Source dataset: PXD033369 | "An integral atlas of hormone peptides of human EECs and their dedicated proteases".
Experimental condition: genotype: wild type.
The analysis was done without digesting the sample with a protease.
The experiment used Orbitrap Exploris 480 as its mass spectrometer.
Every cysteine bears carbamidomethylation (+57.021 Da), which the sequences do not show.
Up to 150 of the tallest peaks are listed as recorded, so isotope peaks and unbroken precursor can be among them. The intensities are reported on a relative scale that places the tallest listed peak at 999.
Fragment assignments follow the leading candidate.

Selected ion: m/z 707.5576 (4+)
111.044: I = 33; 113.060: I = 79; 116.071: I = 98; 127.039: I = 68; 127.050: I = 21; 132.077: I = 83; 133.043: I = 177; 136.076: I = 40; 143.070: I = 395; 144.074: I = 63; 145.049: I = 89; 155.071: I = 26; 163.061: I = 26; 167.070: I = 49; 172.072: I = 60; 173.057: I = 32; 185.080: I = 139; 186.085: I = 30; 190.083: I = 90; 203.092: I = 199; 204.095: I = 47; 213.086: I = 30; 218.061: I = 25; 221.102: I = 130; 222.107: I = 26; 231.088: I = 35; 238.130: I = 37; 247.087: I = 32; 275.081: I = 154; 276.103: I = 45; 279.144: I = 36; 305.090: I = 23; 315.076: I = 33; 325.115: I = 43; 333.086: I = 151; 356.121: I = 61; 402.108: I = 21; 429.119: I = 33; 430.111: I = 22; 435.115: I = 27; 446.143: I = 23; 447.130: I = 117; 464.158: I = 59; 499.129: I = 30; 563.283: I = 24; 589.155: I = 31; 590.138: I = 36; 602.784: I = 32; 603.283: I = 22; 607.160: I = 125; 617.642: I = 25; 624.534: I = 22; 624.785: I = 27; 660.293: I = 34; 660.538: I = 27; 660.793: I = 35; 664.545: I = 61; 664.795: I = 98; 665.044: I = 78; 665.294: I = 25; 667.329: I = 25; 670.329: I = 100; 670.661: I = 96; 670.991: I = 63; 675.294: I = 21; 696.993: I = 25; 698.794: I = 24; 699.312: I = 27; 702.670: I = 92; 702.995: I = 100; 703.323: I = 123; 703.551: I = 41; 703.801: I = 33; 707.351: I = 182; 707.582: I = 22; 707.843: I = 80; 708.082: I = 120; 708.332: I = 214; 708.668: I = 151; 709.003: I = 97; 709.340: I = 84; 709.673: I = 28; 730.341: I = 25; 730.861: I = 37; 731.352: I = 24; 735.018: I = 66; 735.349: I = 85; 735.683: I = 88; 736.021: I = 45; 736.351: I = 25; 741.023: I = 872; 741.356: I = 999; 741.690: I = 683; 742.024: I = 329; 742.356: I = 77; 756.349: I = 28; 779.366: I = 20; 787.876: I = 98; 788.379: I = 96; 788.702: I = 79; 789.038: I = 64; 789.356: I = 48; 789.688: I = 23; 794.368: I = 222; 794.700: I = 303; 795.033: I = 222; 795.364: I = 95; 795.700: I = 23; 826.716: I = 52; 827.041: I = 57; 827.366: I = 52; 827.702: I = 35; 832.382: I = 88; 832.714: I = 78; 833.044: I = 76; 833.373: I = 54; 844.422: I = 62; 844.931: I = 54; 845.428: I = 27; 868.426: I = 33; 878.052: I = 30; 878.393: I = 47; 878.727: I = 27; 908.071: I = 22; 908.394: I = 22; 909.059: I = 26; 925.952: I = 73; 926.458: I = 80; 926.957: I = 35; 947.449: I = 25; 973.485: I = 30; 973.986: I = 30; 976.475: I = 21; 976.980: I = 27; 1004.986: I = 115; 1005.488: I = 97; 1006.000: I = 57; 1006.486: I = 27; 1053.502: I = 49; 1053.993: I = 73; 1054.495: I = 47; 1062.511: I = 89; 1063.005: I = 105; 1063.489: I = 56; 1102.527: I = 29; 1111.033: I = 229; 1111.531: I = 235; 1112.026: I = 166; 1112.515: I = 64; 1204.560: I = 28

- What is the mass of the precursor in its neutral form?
  2826.201 Da, i.e. (m/z − 1.00728) × 4.

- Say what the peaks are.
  [(741.356, "y19+++ isotope"), (741.023, "y19+++"), (741.690, "y19+++ 2nd isotope"), (742.024, "y19+++ 3rd isotope"), (794.700, "y20+++ isotope"), (1111.531, "y19++ isotope"), (1111.033, "y19++"), (795.033, "y20+++ 2nd isotope"), (794.368, "y20+++"), (133.043, "C(cam) immonium"), (1112.026, "y19++ 2nd isotope"), (275.081, "internal-CN"), (333.086, "b3"), (607.160, "b5"), (447.130, "b4"), (1004.986, "y17++"), (1063.005, "y18++ isotope"), (670.329, "y17+++"), (664.795, "y22++++ isotope"), (116.071, "y1"), (787.876, "y13++"), (1005.488, "y17++ isotope"), (670.661, "y17+++ isotope"), (788.379, "y13++ isotope"), (795.364, "y20+++ 3rd isotope"), (1062.511, "y18++"), (832.382, "y21+++"), (926.458, "y15++ isotope"), (832.714, "y21+++ isotope"), (665.044, "y22++++ 2nd isotope"), (833.044, "y21+++ 2nd isotope"), (1053.993, "y18-NH3++"), (925.952, "y15++"), (670.991, "y17+++ 2nd isotope"), (844.422, "y14++"), (664.545, "y22++++"), (844.931, "y14++ isotope"), (833.373, "y21+++ 3rd isotope"), (1053.502, "y18-H2O++"), (1054.495, "y18-NH3++ isotope"), (276.103, "y2"), (136.076, "Y immonium"), (730.861, "y12++"), (590.138, "b5-NH3"), (926.957, "y15++ 2nd isotope"), (429.119, "b4-H2O"), (315.076, "b3-H2O"), (602.784, "y10++"), (247.087, "internal-CN-CO"), (173.057, "b2"), (589.155, "b5-H2O"), (213.086, "internal-PD"), (1102.527, "y19-NH3++"), (1204.560, "y10"), (976.980, "y16++ isotope"), (845.428, "y14++ 2nd isotope"), (435.115, "internal-CNC"), (624.785, "y21++++ isotope"), (617.642, "y15+++"), (665.294, "y22++++ 3rd isotope"), (218.061, "internal-GC"), (563.283, "y14+++"), (305.090, "a3"), (603.283, "y10++ isotope"), (624.534, "y21++++"), (976.475, "y16++"), (779.366, "y13-NH3++")]

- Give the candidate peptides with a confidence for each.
  DGCNCPDGTYLNQKGECVRKAQCP, probability 99%